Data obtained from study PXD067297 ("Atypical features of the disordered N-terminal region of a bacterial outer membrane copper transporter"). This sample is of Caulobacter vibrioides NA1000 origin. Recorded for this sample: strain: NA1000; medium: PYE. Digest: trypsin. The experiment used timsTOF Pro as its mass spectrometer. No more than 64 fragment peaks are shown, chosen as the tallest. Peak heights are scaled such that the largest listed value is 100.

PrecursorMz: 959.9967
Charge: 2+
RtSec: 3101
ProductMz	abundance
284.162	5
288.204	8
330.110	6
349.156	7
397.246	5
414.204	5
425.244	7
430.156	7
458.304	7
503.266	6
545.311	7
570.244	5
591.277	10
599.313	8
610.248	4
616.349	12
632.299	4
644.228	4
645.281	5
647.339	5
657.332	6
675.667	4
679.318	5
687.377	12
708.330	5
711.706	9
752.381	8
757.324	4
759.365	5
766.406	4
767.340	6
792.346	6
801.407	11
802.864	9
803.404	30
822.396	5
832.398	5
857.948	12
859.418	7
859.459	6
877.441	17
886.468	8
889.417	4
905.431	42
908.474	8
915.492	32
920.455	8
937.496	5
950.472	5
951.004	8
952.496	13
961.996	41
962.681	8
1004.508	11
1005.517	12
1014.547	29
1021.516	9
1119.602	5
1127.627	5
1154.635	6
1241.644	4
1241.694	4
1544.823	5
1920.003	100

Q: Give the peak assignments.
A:
905.431: b_9
915.492: y_8
1014.547: y_9
877.441: y_17-H2O 2+
616.349: y_5
857.948: y_16 2+
1005.517: b_10 isotope
687.377: y_6
1004.508: b_10
801.407: y_15 2+
591.277: b_6
288.204: y_2
886.468: y_17 2+
951.004: precursor-H2O 2+
599.313: y_5-NH3
545.311: y_4
792.346: b_8
1127.627: y_10
1241.694: y_11

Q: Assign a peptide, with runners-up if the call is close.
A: FGIGTDSNIVIDAAQELR
Conf.: 99%

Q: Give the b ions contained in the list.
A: b6, b8, b9 and b10.

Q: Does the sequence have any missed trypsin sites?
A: There are none.

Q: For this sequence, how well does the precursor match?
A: m/z (calc) = 959.9971; error = -0.4 ppm.

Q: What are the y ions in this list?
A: y2, y4, y5, y6, y8, y9, y10, y11, y15, y16 and y17.